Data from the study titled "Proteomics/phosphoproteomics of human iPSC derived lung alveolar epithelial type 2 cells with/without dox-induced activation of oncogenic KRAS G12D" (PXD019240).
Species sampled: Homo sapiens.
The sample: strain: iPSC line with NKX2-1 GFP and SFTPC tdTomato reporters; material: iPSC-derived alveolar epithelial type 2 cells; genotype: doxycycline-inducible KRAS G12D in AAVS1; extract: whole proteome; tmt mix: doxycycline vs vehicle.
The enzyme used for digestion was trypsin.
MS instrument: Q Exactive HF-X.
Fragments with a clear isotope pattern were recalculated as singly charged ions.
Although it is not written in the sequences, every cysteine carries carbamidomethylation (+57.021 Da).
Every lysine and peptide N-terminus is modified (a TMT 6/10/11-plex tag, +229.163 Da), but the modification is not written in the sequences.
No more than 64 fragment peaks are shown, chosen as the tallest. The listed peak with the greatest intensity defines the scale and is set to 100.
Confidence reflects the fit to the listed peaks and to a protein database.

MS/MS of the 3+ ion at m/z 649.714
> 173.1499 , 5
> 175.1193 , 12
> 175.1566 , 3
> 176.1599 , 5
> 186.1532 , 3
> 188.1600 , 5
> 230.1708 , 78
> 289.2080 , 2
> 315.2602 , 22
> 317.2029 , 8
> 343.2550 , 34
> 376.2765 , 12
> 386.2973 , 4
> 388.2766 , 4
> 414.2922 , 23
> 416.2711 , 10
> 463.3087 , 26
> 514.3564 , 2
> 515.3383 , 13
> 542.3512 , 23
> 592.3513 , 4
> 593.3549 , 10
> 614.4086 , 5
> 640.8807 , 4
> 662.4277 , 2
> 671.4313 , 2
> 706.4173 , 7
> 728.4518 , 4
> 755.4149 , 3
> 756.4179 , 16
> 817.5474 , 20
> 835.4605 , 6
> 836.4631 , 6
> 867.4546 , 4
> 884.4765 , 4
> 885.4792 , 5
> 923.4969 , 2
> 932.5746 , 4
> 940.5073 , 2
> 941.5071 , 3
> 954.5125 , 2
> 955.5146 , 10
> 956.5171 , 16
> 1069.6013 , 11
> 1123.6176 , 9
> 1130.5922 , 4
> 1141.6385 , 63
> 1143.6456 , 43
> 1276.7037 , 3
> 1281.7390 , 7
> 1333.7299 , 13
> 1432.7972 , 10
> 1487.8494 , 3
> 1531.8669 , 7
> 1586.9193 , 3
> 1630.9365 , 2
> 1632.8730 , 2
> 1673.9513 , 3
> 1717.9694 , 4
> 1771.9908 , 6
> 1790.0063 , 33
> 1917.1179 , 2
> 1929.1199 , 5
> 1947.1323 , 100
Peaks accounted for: {"y1+": 175.1193, "y5+": 817.5474, "y6+": 932.5746, "y10+": 1276.7037, "y11+": 1333.7299, "y12+": 1432.7972, "y13+": 1531.8669, "y14+": 1630.9365, "b1+": 317.2029, "b2+": 416.2711, "b3+": 515.3383, "b4+": 614.4086, "b5+": 671.4313, "b6+": 728.4518, "b10+": 1130.5922, "b11+": 1487.8494, "b12+": 1586.9193, "b13+": 1673.9513, "a1+": 289.2080, "a2+": 388.2766, "parent+": 1947.1323, "tag ion": 230.1708}
Match: SVVVGGASEDKVSVR
Estimated confidence: 99%
Other possibilities: -
PTMs: only the fixed ones; Intensity explained: 40%; Backbone bonds with an ion: 12 of 14; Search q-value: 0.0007; Measured neutral mass: 1946.120 Da; Order not fixed by the main ion series: A7-E9